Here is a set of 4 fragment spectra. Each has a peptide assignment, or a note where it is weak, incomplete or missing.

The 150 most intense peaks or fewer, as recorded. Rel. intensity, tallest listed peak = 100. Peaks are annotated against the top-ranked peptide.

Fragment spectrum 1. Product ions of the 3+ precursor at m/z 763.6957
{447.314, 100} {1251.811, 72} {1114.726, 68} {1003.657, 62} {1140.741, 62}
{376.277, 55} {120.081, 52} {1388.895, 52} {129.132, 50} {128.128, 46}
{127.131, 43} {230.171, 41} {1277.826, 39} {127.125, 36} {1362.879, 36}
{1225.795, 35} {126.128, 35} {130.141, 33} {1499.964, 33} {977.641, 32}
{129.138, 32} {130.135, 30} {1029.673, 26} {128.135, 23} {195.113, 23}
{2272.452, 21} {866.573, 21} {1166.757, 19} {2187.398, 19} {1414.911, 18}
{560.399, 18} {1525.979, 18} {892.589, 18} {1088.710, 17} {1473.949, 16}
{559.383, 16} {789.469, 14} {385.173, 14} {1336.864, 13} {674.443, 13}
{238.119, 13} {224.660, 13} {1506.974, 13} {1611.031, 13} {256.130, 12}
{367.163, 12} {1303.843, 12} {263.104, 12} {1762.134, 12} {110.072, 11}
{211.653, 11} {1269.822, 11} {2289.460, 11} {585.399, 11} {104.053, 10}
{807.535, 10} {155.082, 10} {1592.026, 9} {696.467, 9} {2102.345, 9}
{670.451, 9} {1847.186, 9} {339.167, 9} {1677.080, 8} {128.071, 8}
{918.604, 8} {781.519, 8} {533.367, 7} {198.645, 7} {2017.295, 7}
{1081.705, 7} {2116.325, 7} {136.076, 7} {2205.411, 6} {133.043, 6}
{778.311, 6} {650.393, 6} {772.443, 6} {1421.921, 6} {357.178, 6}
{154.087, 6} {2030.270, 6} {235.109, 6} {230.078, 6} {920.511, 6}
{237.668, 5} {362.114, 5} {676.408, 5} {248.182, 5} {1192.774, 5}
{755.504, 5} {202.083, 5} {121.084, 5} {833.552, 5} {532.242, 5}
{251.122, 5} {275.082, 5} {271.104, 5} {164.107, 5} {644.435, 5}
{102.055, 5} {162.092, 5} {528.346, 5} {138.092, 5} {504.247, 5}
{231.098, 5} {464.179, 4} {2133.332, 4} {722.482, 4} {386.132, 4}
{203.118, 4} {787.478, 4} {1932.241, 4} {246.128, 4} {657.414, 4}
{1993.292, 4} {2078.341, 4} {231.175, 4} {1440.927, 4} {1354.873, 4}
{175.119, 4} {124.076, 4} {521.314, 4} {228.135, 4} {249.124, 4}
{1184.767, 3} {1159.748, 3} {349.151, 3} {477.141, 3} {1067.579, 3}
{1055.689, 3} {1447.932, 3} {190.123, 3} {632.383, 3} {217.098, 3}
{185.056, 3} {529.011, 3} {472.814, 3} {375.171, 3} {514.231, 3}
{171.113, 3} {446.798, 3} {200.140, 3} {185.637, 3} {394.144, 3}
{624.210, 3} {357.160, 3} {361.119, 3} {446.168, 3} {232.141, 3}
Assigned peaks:
376.28: y1+ +K[+229.1629]
447.31: y2+ +A
560.40: y3+ +L
674.44: y4+ +N
789.47: y5+ +D
920.51: y6+ +M
1067.58: y7+ +F
263.10: b2+ +FD
464.18: b4+ +SN
624.21: b5+ +C[+57.0215]
657.41: y4-NH3+
772.44: y5-NH3+
446.17: b4-H2O+
235.11: a2+
102.06: immonium E
104.05: immonium M
120.08: immonium F
133.04: immonium C(cam)
230.17: tag ion
126.13: tag reporter
127.13: tag reporter
127.13: tag reporter
128.13: tag reporter
128.14: tag reporter
129.13: tag reporter
129.14: tag reporter
130.14: tag reporter
130.14: tag reporter
121.08: immonium F M+1
231.18: tag ion M+1
Top hit: FDSNC[+57.0215]ITPGTEFMDNLAK[+229.1629] [strong, 90%]
Calculated monoisotopic mass: 2288.0656 Da; Precursor mass error: -0.1 ppm; Protein match: 5'-3' exoribonuclease 2 (XRN2, Q9H0D6)

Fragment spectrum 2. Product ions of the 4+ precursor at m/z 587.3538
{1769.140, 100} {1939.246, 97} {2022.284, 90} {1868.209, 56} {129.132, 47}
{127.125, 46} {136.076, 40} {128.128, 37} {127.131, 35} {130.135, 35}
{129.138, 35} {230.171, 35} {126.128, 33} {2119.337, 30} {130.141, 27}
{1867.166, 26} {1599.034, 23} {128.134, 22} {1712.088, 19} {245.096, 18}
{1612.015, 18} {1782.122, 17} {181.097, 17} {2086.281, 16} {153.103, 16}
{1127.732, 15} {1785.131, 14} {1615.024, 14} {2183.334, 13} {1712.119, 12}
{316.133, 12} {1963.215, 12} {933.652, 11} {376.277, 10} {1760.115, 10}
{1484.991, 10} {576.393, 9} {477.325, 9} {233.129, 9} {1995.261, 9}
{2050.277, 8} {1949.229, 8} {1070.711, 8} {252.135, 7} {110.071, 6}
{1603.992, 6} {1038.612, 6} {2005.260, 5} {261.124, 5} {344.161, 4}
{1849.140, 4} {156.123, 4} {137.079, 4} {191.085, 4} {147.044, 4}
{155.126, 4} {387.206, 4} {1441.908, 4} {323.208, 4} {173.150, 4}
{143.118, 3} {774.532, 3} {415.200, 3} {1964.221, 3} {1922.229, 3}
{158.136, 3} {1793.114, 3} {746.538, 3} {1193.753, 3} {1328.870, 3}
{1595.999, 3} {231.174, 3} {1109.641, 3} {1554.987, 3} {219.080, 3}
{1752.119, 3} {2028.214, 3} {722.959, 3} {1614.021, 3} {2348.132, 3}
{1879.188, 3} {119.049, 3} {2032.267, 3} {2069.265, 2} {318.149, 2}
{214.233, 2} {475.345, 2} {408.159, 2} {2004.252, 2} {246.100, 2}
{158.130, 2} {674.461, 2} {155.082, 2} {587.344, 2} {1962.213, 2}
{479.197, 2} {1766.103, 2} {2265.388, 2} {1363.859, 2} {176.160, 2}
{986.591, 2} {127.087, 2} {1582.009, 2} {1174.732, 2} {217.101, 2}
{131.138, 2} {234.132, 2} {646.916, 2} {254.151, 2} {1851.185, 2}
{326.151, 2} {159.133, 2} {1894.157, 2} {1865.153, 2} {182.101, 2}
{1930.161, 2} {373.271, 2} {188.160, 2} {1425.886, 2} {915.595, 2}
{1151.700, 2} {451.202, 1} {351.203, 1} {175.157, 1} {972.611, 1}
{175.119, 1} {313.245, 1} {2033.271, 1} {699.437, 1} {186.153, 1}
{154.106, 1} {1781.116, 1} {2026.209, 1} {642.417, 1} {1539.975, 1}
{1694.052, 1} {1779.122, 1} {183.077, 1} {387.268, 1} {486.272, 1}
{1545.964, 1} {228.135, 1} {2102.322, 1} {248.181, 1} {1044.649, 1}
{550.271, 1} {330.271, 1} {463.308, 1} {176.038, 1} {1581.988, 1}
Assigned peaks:
376.28: y1+ +K[+229.1629]
477.33: y2+ +T
576.39: y3+ +V
933.65: y4+ +K[+229.1629]
1070.71: y5+ +H
1127.73: y6+ +G
1484.99: y7+ +K[+229.1629]
1599.03: y8+ +N
1712.12: y9+ +L
1769.14: y10+ +G
1868.21: y11+ +V
1939.25: y12+ +A
2086.28: y13+ +M[+15.9949]
2183.33: y14+ +P
261.12: b2+ +YP
408.16: b3+ +M[+15.9949]
479.20: b4+ +A
1582.01: y8-NH3+
1752.12: y10-NH3+
1851.19: y11-NH3+
1922.23: y12-NH3+
2022.28: y13-CH4SO+
2069.27: y13-NH3+
2119.34: y14-CH4SO+
344.16: b3-CH4SO+
415.20: b4-CH4SO+
233.13: a2+
451.20: a4+
191.09: internal M[+15.9949]A-CO
217.10: internal PM[+15.9949]-CO
219.08: internal M[+15.9949]A
228.14: internal LN
245.10: internal PM[+15.9949]
316.13: internal PM[+15.9949]A
318.15: internal M[+15.9949]AV
642.42: internal GLNK[+229.1629]
110.07: immonium H
136.08: immonium Y
230.17: tag ion
126.13: tag reporter
127.13: tag reporter
127.13: tag reporter
128.13: tag reporter
128.13: tag reporter
129.13: tag reporter
129.14: tag reporter
130.14: tag reporter
130.14: tag reporter
131.14: tag reporter
137.08: immonium Y M+1
231.17: tag ion M+1
234.13: a2+ M+1
246.10: internal PM[+15.9949] M+1
Top hit: YPM[+15.9949]AVGLNK[+229.1629]GHK[+229.1629]VTK[+229.1629] [very strong, 99%]
Calculated monoisotopic mass: 2345.3862 Da; Precursor mass error: -0.0 ppm; Protein match: Large ribosomal subunit protein eL36 (RPL36, Q9Y3U8)

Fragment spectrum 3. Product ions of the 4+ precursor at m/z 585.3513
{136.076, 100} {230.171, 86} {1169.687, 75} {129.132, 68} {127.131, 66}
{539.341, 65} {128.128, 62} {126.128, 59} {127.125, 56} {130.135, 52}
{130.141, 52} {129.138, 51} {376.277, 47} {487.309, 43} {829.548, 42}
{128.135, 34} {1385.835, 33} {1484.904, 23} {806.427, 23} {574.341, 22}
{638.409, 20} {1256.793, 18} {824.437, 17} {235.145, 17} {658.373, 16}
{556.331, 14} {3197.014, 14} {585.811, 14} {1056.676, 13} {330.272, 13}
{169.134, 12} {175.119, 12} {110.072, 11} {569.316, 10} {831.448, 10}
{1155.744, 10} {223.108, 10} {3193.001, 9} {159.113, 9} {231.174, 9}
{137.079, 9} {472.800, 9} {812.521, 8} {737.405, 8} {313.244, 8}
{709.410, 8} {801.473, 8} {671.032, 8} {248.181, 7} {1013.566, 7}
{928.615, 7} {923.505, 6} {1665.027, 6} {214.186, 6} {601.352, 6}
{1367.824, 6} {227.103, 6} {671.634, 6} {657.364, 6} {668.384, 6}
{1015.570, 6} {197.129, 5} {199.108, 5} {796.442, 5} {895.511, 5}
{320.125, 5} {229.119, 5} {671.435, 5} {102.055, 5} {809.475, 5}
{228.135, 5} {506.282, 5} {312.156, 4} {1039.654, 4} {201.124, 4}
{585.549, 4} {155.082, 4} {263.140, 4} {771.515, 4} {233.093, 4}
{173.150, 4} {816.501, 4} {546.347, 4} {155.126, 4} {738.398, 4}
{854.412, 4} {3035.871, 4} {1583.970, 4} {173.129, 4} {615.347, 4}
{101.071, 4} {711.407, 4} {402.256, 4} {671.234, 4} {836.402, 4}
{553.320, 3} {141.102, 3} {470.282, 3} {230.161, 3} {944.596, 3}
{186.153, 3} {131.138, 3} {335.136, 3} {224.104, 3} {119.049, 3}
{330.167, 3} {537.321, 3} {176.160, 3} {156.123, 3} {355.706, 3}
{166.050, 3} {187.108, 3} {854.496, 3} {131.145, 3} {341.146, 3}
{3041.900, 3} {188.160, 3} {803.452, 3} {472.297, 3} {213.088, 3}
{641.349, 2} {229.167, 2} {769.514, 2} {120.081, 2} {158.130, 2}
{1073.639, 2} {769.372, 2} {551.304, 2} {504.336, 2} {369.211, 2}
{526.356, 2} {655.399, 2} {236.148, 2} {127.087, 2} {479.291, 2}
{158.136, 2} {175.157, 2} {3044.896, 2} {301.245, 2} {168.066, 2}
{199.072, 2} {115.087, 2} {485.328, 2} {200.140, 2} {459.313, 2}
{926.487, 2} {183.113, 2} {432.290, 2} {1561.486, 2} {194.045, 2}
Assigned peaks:
175.12: y1+ +R
829.55: y5+
928.62: y6+ +V
1056.68: y7+ +Q
1155.74: y8+ +V
1256.79: y9+ +T
1385.84: y10+ +E
1484.90: y11+ +V
1583.97: y12+ +V
487.31: b2+ +K[+229.1629]E
601.35: b3+ +N
658.37: b4+ +G
854.50: b6+ +PV
812.52: y5-NH3+
1039.65: y7-NH3+
1367.82: y10-H2O+
470.28: b2-NH3+
641.35: b4-NH3+
738.40: b5-NH3+
369.21: b5-H2O++
1073.64: b16-H2O++
330.27: a1+
459.31: a2+
312.16: internal VET-H2O
330.17: internal VET
101.07: immonium Q
102.06: immonium E
230.17: tag ion
126.13: tag reporter
127.13: tag reporter
127.13: tag reporter
128.13: tag reporter
128.14: tag reporter
129.13: tag reporter
129.14: tag reporter
130.14: tag reporter
130.14: tag reporter
131.14: tag reporter
131.15: tag reporter
231.17: tag ion M+1
Top hit: K[+229.1629]ENGPVVETVQVPLSK[+229.1629]R [moderate, 70%]; alternatively [+229.1629]-KENGPVVETVQVPLSK[+229.1629]R [very weak, 30%]
Protein match: Polyribonucleotide nucleotidyltransferase 1, mitochondrial (PNPT1, Q8TCS8)

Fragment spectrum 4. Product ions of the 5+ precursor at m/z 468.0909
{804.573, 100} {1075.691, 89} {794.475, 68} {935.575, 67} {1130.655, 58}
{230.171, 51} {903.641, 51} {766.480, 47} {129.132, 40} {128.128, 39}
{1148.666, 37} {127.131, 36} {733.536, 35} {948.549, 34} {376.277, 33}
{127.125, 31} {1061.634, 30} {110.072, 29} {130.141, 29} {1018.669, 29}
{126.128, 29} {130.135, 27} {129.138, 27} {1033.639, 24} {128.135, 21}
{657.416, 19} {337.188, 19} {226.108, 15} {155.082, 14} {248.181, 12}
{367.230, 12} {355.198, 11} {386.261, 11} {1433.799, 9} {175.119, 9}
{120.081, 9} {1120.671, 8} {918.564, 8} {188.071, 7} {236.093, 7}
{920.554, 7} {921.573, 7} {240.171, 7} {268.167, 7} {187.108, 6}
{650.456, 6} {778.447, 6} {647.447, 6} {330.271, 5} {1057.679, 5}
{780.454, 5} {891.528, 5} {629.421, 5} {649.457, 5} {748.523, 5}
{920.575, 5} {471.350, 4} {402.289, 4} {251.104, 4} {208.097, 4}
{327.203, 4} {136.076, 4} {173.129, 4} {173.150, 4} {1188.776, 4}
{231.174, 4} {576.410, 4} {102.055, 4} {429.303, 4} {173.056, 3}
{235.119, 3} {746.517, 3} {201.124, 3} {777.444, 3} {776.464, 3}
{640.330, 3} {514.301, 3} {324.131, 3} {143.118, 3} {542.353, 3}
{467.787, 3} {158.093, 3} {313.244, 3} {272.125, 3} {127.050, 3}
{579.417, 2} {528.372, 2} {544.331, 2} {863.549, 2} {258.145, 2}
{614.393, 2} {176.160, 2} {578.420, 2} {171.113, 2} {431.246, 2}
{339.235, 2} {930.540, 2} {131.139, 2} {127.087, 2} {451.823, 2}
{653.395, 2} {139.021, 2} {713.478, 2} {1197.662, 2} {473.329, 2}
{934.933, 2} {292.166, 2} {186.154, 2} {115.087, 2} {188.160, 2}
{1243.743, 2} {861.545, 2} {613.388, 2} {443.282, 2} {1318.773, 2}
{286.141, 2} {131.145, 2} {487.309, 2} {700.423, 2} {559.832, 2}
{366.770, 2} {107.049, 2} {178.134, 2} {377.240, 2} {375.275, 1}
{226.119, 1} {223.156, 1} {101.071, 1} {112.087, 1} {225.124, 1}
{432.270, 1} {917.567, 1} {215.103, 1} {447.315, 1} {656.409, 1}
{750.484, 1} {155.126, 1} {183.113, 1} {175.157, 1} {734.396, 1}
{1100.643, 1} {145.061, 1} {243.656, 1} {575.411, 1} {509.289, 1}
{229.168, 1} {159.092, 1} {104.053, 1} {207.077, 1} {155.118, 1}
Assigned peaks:
376.28: y1+ +K[+229.1629]
733.54: y2+ +K[+229.1629]
804.57: y3+ +A
903.64: y4+ +V
1018.67: y5+ +D
1075.69: y6+ +G
1188.78: y7+ +I
471.35: b2+ +IK[+229.1629]
528.37: b3+ +G
657.42: b4+ +E
794.48: b5+ +H
891.53: b6+ +P
948.55: b7+ +G
1061.63: b8+ +L
1148.67: b9+ +S
1318.77: b11+ +IG
1433.80: b12+ +D
1057.68: y6-H2O+
776.46: b5-H2O+
777.44: b5-NH3+
930.54: b7-H2O+
1130.66: b9-H2O+
1243.74: b10-H2O+
629.42: a4+
766.48: a5+
920.55: a7+
1033.64: a8+
1120.67: a9+
127.09: internal PG-CO
143.12: internal GL-CO
145.06: internal GD-CO
155.08: internal PG
171.11: internal GL
173.06: internal GD
173.13: internal LS-CO
183.11: internal LS-H2O
187.11: internal DV-CO
201.12: internal LS
215.10: internal DV
235.12: internal HP
258.15: internal GLS
268.17: internal PGL
272.13: internal GDV
286.14: internal IGD
324.13: internal GEH
355.20: internal PGLS
429.30: internal AK[+229.1629]
544.33: internal K[+229.1629]GE
102.06: immonium E
110.07: immonium H
230.17: tag ion
126.13: tag reporter
127.13: tag reporter
127.13: tag reporter
128.13: tag reporter
128.14: tag reporter
129.13: tag reporter
129.14: tag reporter
130.14: tag reporter
130.14: tag reporter
131.14: tag reporter
131.15: tag reporter
231.17: tag ion M+1
Top hit: IK[+229.1629]GEHPGLSIGDVAK[+229.1629]K[+229.1629] [very strong, 99%]
Calculated monoisotopic mass: 2335.4196 Da; Precursor mass error: -0.6 ppm

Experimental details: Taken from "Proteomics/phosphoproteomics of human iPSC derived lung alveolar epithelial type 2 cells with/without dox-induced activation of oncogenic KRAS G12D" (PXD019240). The analysed material came from Homo sapiens. Digestion enzyme: trypsin. Spectra from Q Exactive HF-X. The software merged each recognised isotope cluster into one peak at charge 1.